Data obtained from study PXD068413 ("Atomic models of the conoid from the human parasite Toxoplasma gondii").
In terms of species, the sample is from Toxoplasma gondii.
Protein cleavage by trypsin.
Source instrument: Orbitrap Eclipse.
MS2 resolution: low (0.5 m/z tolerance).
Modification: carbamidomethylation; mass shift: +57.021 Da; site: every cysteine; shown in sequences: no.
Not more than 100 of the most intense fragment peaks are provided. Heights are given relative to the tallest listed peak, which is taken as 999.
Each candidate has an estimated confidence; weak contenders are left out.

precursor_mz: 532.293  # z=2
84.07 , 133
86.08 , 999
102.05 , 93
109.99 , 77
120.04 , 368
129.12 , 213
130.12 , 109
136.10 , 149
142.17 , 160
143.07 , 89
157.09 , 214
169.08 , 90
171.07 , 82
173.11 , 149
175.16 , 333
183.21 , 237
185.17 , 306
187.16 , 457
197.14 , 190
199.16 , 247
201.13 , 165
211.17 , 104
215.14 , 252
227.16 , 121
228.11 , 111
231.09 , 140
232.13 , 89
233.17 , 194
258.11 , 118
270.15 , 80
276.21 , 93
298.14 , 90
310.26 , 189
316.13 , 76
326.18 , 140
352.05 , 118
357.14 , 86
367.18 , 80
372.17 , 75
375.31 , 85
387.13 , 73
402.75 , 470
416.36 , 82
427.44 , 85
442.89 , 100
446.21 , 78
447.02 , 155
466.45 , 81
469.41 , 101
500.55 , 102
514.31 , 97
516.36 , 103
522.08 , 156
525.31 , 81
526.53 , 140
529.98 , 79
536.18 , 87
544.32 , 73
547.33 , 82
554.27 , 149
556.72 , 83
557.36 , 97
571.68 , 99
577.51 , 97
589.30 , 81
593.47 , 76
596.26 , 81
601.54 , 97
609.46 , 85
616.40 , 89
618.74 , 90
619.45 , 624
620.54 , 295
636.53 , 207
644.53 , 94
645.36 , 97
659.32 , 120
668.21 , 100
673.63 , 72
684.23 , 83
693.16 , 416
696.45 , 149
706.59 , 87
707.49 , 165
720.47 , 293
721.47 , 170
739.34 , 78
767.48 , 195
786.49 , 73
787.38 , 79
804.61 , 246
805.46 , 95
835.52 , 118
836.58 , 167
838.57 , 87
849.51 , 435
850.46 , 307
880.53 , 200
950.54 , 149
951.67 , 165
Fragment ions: 120.04 = Imm-F, 175.16 = y1, 187.16 = a2, 197.14 = b2-H2O, 215.14 = b2, 310.26 = y5²⁺, 316.13 = a3, 326.18 = b3-H2O, 375.31 = y3, 619.45 = y5, 620.54 = y5 isotope, 720.47 = y6, 721.47 = y6 isotope, 849.51 = y7, 850.46 = y7 isotope, 950.54 = y8
Matches:
1) LTETPFSLR (99%)
Theoretical neutral mass: 1062.5710 Da
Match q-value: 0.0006
Protein: Non-specific serine/threonine protein kinase (TGME49_268370, S8F440)
Residues: 1998-2006
Organism: Toxoplasma gondii
Precursor neutral mass: 1062.571 Da
Order taken from the database: P5-F6, S7-L8